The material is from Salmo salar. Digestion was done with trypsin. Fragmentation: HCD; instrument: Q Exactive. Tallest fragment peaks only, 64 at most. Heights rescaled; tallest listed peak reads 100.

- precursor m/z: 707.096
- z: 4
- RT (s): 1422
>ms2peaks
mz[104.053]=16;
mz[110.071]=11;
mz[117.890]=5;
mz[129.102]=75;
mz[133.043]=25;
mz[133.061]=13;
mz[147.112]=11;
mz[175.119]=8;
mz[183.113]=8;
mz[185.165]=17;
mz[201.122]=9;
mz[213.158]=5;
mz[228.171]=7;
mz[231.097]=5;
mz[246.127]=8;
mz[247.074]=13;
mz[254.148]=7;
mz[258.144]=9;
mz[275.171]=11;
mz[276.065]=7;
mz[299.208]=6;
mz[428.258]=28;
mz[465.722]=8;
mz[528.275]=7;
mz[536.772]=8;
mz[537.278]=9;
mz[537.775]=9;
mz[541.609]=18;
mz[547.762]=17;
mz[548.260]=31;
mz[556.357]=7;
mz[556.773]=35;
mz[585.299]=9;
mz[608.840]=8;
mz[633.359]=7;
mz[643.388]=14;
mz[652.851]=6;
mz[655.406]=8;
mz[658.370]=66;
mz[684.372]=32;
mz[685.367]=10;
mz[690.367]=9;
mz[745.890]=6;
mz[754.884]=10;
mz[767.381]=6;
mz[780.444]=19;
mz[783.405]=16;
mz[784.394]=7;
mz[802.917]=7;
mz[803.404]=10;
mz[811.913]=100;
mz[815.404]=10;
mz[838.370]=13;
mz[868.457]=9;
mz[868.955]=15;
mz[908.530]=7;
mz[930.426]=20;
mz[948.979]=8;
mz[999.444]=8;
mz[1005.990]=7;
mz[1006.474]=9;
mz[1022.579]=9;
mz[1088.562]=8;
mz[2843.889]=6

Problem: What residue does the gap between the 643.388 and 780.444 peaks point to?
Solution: Here the gap is 137.056, a match for histidine (H) with its residue mass of 137.059.

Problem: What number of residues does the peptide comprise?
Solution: Residue count: 26.

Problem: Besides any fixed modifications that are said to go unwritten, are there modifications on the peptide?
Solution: Yes. Modification list: carbamidomethylation on C10.

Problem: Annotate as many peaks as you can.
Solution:
104.053 → immonium M
110.071 → immonium H
133.043 → immonium C(cam)
175.119 → y1
183.113 → b2-NH3
247.074 → int MD
254.148 → int PVG
276.065 → int DC(+57.02)
299.208 → b3
428.258 → y4
465.722 → b9++
528.275 → b5
541.609 → y15+++
556.357 → y5
585.299 → b6
643.388 → y6
684.372 → b7
690.367 → y12++
745.890 → y13-H2O++
754.884 → y13++
780.444 → y7
783.405 → y14++
802.917 → y15-H2O++
803.404 → y15-NH3++
811.913 → y15++
815.404 → b8
868.457 → y16++
868.955 → y16++ 13C
908.530 → y8
930.426 → b9
1005.990 → y18++
1022.579 → y9

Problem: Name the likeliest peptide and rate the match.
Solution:
#1 KAVNDGVMDC(+57.02)LGGEDEINKHSKPVGR	almost certain

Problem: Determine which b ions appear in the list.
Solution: b3, b5, b6, b7, b8 and b9.